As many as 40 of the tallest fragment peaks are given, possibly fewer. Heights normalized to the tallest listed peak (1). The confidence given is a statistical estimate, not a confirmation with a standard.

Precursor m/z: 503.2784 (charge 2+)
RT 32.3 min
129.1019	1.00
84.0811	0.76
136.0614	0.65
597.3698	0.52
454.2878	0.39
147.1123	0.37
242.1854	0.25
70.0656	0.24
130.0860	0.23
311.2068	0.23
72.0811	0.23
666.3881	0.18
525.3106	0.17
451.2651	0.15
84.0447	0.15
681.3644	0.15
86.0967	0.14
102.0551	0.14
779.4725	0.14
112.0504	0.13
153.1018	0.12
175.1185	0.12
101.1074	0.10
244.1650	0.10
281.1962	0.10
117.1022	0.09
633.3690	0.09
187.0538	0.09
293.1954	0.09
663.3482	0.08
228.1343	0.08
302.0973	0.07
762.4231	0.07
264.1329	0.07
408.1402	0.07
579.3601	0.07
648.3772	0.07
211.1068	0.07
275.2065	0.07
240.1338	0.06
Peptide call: KLS[+79.9663]PPQKK
Posterior probability: 99%
PTMs: phosphorylation on S3
Chemical formula: C42H77N12O14P
Calculated mass: 1004.5420 Da
Bond coverage: 4 of 7
Order not fixed by the main ion series: K1-L2, P4-Q6
Annotated peaks:
ion	m/z
imm P	70.0656
imm Q-NH3	84.0447
imm K-NH3	84.0811
imm L/I	86.0967
a1	101.1074
y1-H2O	129.1019
y1-NH3	130.0860
y1	147.1123
b2	242.1854
y2	275.2065
b3-H3PO4	311.2068
int. PPQK	451.2651
p-H3PO4++	454.2878
y5	597.3698
b6-H3PO4	633.3690
y6-H3PO4	666.3881
y7-H3PO4	779.4725

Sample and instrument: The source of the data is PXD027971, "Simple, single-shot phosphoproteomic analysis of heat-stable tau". The study's record names Macaca mulatta and Rattus norvegicus. Recorded for this sample: material: dorsolateral prefrontal cortex; time: 19.5 years of age; age group: aged, low tau phosphorylation; extract: heat-stable fraction, TiO2 phosphopeptide enrichment. Proteins were cut into peptides with trypsin. These spectra were measured on Q Exactive.